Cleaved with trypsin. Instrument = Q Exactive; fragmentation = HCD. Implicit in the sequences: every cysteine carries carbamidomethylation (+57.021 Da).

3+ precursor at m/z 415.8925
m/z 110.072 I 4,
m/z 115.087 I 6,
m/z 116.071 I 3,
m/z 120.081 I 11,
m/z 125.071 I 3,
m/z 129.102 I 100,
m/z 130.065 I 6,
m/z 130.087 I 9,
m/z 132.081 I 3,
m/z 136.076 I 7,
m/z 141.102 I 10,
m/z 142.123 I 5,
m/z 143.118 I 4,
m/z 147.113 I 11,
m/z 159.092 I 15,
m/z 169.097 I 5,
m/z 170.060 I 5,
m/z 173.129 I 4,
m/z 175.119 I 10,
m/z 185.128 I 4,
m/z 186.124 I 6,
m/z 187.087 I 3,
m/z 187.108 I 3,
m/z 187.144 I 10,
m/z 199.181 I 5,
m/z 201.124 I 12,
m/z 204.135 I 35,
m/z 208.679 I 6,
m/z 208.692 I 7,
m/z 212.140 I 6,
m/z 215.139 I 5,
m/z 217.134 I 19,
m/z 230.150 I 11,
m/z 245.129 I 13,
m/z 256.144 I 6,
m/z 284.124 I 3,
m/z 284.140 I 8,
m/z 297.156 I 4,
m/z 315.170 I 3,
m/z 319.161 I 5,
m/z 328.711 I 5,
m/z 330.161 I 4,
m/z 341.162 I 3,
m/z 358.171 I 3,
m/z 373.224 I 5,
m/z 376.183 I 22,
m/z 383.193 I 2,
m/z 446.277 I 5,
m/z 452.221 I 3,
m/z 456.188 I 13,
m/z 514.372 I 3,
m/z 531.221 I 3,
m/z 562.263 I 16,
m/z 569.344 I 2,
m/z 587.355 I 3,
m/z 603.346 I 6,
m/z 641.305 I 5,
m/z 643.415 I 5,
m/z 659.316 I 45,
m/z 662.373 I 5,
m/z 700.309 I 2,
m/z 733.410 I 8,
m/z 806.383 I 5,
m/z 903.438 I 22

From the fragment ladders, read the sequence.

The precursor is at m/z 415.8925, its charge is 3+, and its neutral mass is 1244.656 Da.

y ladder (C-terminus first), start = water + proton (19.018):
y1 147.113: +128.095 = K
y2 204.135: +57.022 = G
y3 319.161: +115.026 = D
y4 376.183: +57.022 = G
y5 562.263: +186.080 = W
y6 659.316: +97.053 = P
y7 806.383: +147.067 = F
y8 903.438: +97.055 = P
Remaining mass between the last y ion and MH+: 342.22 = a gap that this step does not resolve

In the b series, reading runs from the N-terminus and begins at a proton (1.007):
b2 215.139: +214.132 = a gap that fits L/I + T (order open)
b ion 587.355: +372.216 = a gap that this step does not resolve

From b 215.139, y 903.438 and the neutral mass: 128.09 = K

That gives <214.132>KPFPWGDGK; these steps do not settle the rest.

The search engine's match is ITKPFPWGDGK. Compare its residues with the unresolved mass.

Gap 214.132 -> IT (214.132)
Its calculated mass is 1244.655 Da, and the precursor gives 1244.656.

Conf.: firm
Interpreted peaks: 120.081 imm F; 129.102 y1-18; 130.087 y1-17; 147.113 y1; 159.092 imm W; 186.124 y2-18; 187.108 y2-17; 187.144 a2; 204.135 y2; 215.139 b2; 319.161 y3; 330.161 y6^2; 341.162 internal PWG; 358.171 y4-18; 373.224 internal KPF; 376.183 y4; 452.221 y8^2; 456.188 internal PWGD; 562.263 y5; 569.344 b5-18; 587.355 b5; 641.305 y6-18; 659.316 y6; 700.309 internal PFPWGD; 806.383 y7; 903.438 y8